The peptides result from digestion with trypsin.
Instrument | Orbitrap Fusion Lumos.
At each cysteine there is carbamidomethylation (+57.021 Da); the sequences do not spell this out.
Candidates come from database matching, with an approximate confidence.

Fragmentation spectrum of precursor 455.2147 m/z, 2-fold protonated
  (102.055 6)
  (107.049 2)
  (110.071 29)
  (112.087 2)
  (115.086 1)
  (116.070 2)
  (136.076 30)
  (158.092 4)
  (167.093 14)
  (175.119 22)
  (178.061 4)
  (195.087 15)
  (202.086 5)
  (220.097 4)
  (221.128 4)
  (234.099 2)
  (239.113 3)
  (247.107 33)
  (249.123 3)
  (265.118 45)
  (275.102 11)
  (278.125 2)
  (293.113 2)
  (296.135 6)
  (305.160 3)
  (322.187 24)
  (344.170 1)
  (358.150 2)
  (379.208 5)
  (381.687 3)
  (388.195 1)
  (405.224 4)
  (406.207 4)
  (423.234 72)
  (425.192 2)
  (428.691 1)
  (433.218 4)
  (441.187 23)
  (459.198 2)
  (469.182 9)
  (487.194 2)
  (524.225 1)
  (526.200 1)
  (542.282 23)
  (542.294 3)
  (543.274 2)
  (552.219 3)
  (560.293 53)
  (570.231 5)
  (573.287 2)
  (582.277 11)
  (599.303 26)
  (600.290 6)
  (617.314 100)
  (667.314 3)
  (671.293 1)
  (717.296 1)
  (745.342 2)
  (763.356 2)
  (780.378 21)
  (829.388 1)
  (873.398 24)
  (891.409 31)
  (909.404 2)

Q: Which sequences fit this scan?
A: EYGHTFR, probability 99%

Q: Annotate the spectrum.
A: [(102.055, "a1"), (110.071, "immonium H"), (112.087, "immonium R-NH3"), (136.076, "immonium Y"), (158.092, "y1-NH3"), (167.093, "int. GH-CO"), (175.119, "y1"), (195.087, "int. GH"), (221.128, "int. TF-CO"), (239.113, "int. HT"), (249.123, "int. TF"), (265.118, "a2"), (275.102, "b2-H2O"), (278.125, "int. GHT-H2O"), (293.113, "b2"), (296.135, "int. GHT"), (305.160, "y2-NH3"), (322.187, "y2"), (358.150, "int. YGH"), (381.687, "y6-H2O++"), (405.224, "y3-H2O"), (406.207, "y3-NH3"), (423.234, "y3"), (459.198, "a4"), (469.182, "b4-H2O"), (487.194, "b4"), (542.282, "y4-H2O"), (560.293, "y4"), (570.231, "b5-H2O"), (599.303, "y5-H2O"), (600.290, "y5-NH3"), (617.314, "y5"), (717.296, "b6-H2O"), (763.356, "y6-NH3"), (780.378, "y6")]